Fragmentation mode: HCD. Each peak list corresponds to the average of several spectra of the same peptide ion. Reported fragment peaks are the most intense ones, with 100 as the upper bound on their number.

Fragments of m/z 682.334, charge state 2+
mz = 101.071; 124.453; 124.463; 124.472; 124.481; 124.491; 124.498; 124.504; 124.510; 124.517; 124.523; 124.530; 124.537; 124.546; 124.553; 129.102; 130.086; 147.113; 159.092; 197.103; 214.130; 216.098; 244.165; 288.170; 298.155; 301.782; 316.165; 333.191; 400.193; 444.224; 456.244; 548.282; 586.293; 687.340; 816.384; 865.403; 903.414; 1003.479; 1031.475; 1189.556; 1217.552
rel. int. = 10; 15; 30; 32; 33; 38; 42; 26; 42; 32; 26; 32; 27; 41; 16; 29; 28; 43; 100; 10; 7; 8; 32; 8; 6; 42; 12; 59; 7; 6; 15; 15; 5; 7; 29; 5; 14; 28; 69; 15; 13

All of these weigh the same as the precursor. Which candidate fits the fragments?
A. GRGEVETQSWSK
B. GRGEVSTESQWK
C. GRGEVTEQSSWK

Choose B, GRGEVSTESQWK. b and y ions matched in the spectrum: 5 for A, 12 for B and 7 for C.

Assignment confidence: high, 99%
Assigned peaks: Q immonium = 101.071; y1-H2O = 129.102; y1-NH3 = 130.086; y1 = 147.113; W immonium = 159.092; b2-NH3 = 197.103; b2 = 214.130; internal-SQ = 216.098; y2-NH3 = 316.165; y2 = 333.191; b4 = 400.193; y3-NH3 = 444.224; y4 = 548.282; b6 = 586.293; b7 = 687.340; b8 = 816.384; y7 = 865.403; b9 = 903.414; a10 = 1003.479; b10 = 1031.475; a11 = 1189.556; b11 = 1217.552